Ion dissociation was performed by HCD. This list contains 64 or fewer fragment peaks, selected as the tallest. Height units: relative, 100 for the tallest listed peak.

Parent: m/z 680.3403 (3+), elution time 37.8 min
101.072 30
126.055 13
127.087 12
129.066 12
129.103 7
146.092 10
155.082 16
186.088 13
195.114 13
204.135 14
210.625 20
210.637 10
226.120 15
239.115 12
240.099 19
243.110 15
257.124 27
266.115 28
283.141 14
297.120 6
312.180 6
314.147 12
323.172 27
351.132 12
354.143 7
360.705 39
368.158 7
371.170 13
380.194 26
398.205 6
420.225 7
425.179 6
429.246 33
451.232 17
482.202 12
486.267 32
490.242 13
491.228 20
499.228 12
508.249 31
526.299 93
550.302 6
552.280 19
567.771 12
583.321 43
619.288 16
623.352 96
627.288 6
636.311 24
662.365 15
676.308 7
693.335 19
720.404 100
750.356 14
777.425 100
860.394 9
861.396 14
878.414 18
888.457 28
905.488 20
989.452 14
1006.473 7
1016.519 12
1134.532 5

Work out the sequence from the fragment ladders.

Precursor: m/z 680.3403; charge: 3+; neutral mass: 2037.999 Da.

y series read C-terminus first; origin at water plus a proton (19.018):
y2 204.135: +185.117 = a gap that fits G + K (order open)
y4 429.246: +225.111 = a gap that fits P + Q (order open)
y5 526.299: +97.053 = P
y6 623.352: +97.053 = P
y7 720.404: +97.052 = P
y8 777.425: +57.021 = G
y9 905.488: +128.063 = Q
MH+ minus the last y ion: 1133.52 = an unread stretch

The b-ion series, read from the N-terminus, with a start of 1.007 (one proton):
b2 186.088: +185.081 = a gap that fits A + N, or G + Q (order open)
b3 283.141: +97.053 = P
b4 380.194: +97.053 = P
b5 508.249: +128.055 = Q
b6 636.311: +128.062 = Q
b7 693.335: +57.024 = G
b8 750.356: +57.021 = G
b9 878.414: +128.058 = Q
b10 1006.473: +128.059 = Q
b11 1134.532: +128.059 = Q

Result: [185.081]PPQQGGQQQQGPPP[225.111][185.117], incomplete where a mass is shown.

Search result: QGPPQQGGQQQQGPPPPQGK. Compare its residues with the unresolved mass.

185.081 Da is QG, whose residues add up to 185.080.
225.111 Da is PQ, whose residues add up to 225.111.
185.117 Da is GK, whose residues add up to 185.116.
Its calculated mass is 2037.998 Da, and the precursor gives 2037.999.

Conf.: 99%
Peak labels: 101.07 a1, 127.09 internal GP-28, 129.10 y1-18, 155.08 internal GP, 186.09 b2, 195.11 internal PP, 204.14 y2, 226.12 internal PQ, 243.11 internal QGG, 257.12 internal QQ, 266.12 b3-17, 283.14 b3, 312.18 y6^2, 314.15 internal QQG, 323.17 internal PPQ, 360.71 y7^2, 371.17 internal QQGG, 380.19 b4, 420.23 internal PPPQ, 429.25 y4, 451.23 internal PPQQ, 490.24 b5-18, 491.23 b5-17, 508.25 b5, 526.30 y5, 619.29 b6-17, 623.35 y6, 636.31 b6, 676.31 b7-17, 693.34 b7, 720.40 y7, 750.36 b8, 777.43 y8, 860.39 b9-18, 861.40 b9-17, 878.41 b9, 888.46 y9-17, 905.49 y9, 989.45 b10-17, 1006.47 b10, 1016.52 y10-17, 1134.53 b11